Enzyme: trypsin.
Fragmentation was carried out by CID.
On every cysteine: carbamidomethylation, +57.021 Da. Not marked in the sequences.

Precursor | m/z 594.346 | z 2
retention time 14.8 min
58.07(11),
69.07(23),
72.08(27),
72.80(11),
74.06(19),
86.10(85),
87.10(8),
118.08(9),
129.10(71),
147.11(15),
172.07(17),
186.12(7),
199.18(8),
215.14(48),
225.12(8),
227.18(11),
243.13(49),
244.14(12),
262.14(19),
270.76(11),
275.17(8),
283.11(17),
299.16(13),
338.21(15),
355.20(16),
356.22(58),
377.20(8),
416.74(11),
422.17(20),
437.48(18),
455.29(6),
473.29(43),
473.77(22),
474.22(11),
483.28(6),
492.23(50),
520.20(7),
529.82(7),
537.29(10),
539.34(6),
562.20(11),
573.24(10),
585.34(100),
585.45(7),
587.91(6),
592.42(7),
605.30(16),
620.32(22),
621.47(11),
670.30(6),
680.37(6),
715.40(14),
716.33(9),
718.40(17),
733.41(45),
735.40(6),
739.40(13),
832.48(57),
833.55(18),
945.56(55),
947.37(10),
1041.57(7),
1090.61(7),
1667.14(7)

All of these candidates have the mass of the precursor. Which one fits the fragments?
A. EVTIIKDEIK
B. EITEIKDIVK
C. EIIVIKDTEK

The answer is C, EIIVIKDTEK. Number of matched b and y ions: 3 for A, 6 for B and 14 for C.

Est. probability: 99%
Peak labels: 147.11 [y1], 377.20 [y3], 492.23 [y4], 620.32 [y5], 733.41 [y6], 832.48 [y7], 416.74 [y7^2], 945.56 [y8], 473.29 [y8^2], 529.82 [y9^2], 243.13 [b2], 356.22 [b3], 455.29 [b4], 1041.57 [b9], 129.10 [y1-18], 474.22 [y4-18], 715.40 [y6-18], 225.12 [b2-18], 338.21 [b3-18], 215.14 [a2], 585.34 [prec-18^2], 199.18 [int II-28], 227.18 [int II], 72.08 [imm. V], 74.06 [imm. T], 86.10 [imm. L/I], 87.10 [imm. L/I 13C]